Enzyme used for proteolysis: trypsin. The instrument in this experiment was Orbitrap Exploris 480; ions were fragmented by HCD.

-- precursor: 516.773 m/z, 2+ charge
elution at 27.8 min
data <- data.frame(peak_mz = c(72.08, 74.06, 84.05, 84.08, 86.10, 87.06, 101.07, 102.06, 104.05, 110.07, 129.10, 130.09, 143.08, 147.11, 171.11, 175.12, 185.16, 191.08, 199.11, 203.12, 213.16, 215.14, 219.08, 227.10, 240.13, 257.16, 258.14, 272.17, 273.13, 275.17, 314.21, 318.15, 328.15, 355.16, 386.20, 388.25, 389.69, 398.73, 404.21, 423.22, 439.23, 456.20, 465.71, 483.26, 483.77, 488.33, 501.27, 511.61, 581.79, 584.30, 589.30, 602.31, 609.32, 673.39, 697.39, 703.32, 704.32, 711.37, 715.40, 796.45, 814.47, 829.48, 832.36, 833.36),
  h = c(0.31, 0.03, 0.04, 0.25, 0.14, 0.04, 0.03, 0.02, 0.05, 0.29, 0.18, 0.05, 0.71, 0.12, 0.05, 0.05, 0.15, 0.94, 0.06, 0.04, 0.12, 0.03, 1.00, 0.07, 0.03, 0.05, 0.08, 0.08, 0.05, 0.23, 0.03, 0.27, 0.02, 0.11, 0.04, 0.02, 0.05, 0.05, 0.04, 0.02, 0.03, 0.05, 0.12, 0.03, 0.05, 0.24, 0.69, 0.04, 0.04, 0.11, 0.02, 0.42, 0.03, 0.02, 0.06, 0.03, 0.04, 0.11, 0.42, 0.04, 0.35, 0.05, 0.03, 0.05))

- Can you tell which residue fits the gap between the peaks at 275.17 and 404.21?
  Here the gap is 129.04, a match for glutamate (E) with its residue mass of 129.04.

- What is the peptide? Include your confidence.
  SMVLTPEQK, probability 0.99

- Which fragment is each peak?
  147.11 = y1 | 275.17 = y2 | 404.21 = y3 | 501.27 = y4 | 602.31 = y5 | 715.40 = y6 | 814.47 = y7 | 219.08 = b2 | 318.15 = b3 | 129.10 = y1-H2O | 130.09 = y1-NH3 | 257.16 = y2-H2O | 258.14 = y2-NH3 | 386.20 = y3-H2O | 483.26 = y4-H2O | 584.30 = y5-H2O | 697.39 = y6-H2O | 796.45 = y7-H2O | 398.73 = y7-H2O++ | 191.08 = a2 | 171.11 = int(TP-CO) | 185.16 = int(VL-CO) | 199.11 = int(TP) | 213.16 = int(VL) | 215.14 = int(LT) | 227.10 = int(PE) | 314.21 = int(VLT) | 328.15 = int(TPE) | 355.16 = int(PEQ) | 72.08 = Imm-V | 74.06 = Imm-T | 84.05 = Imm-E-H2O | 84.08 = Imm-K-NH3 | 86.10 = Imm-L/I | 101.07 = Imm-Q | 102.06 = Imm-E | 104.05 = Imm-M